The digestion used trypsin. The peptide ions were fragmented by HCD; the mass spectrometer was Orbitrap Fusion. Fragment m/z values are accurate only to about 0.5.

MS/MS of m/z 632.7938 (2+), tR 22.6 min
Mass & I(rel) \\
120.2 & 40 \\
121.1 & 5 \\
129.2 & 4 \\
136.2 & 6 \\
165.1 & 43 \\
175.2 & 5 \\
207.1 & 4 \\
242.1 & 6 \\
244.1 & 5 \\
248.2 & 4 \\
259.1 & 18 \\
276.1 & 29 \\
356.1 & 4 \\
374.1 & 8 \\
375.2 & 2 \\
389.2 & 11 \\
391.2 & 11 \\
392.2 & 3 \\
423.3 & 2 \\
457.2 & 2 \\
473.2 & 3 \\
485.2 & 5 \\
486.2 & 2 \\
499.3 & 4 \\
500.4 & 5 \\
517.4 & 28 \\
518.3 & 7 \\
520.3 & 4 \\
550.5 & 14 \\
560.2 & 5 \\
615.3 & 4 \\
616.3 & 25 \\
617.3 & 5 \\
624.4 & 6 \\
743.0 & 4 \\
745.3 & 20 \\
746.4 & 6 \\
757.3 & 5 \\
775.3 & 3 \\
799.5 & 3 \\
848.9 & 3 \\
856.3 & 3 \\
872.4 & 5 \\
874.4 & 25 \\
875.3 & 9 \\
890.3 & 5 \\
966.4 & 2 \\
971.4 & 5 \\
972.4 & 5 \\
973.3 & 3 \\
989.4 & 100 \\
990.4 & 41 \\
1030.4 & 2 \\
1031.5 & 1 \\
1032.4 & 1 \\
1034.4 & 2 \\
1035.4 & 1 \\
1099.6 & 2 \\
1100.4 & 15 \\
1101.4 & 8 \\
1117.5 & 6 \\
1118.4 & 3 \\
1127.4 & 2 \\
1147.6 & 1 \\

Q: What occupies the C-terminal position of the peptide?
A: Valine, V.

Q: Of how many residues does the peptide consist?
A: 10 residues long.

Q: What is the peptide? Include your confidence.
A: FQDEEVQRDV
Assignment confidence: confident

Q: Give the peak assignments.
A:
| m/z | ion |
|---|---|
| 248.2 | a2 |
| 259.1 | b2-NH3 |
| 276.1 | b2 |
| 374.1 | b3-NH3 |
| 375.2 | b3-NH3 isotope |
| 389.2 | y3 |
| 391.2 | b3 |
| 392.2 | b3 isotope |
| 517.4 | y4 |
| 518.3 | y4 isotope |
| 520.3 | b4 |
| 550.5 | y9-H2O(2+) |
| 616.3 | y5 |
| 617.3 | y5 isotope |
| 745.3 | y6 |
| 746.4 | y6 isotope |
| 856.3 | y7-H2O |
| 874.4 | y7 |
| 875.3 | y7 isotope |
| 971.4 | y8-H2O |
| 972.4 | y8-NH3 |
| 973.3 | y8-NH3 isotope |
| 989.4 | y8 |
| 990.4 | y8 isotope |
| 1032.4 | b8 |
| 1099.6 | y9-H2O |
| 1100.4 | y9-NH3 |
| 1101.4 | y9-NH3 isotope |
| 1117.5 | y9 |
| 1118.4 | y9 isotope |
| 1147.6 | b9 |